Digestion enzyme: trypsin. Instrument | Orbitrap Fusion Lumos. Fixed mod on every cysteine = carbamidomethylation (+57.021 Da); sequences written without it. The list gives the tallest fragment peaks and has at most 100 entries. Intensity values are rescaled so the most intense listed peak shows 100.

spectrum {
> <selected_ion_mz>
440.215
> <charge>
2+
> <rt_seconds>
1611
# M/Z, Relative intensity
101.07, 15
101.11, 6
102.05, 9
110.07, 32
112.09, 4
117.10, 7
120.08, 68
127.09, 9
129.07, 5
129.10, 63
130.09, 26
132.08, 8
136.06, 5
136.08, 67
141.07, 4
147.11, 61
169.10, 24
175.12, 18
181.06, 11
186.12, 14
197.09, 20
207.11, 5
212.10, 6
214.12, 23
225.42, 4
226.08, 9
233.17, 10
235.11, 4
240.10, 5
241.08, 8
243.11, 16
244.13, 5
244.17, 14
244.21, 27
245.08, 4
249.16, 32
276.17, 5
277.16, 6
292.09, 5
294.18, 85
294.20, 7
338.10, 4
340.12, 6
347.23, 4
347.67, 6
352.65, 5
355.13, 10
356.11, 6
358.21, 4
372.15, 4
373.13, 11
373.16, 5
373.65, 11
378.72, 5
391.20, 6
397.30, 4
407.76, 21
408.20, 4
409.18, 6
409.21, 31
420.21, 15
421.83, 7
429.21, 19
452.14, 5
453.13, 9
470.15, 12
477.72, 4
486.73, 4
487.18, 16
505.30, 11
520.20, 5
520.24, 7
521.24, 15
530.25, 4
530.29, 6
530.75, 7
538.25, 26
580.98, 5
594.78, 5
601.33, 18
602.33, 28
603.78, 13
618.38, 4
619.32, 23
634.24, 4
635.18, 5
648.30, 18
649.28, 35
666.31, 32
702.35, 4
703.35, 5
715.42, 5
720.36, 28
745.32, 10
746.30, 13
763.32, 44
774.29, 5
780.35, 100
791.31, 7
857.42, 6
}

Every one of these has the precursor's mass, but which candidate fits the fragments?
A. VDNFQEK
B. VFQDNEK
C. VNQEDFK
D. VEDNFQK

C.

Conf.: 99%
Peak identities: 101.07 (imm. Q); 101.11 (imm. K); 102.05 (imm. E); 120.08 (imm. F); 129.10 (y1-H2O); 130.09 (y1-NH3); 147.11 (y1); 186.12 (a2); 197.09 (b2-NH3); 214.12 (b2); 243.11 (internal-NQ); 245.08 (internal-ED); 276.17 (y2-H2O); 277.16 (y2-NH3); 294.18 (y2); 355.13 (internal-QED-H2O); 372.15 (internal-NQE); 373.13 (internal-QED); 409.21 (y3); 487.18 (internal-NQED); 520.20 (internal-QEDF); 520.24 (y4-H2O); 538.25 (y4); 648.30 (y5-H2O); 649.28 (y5-NH3); 666.31 (y5); 763.32 (y6-NH3); 780.35 (y6)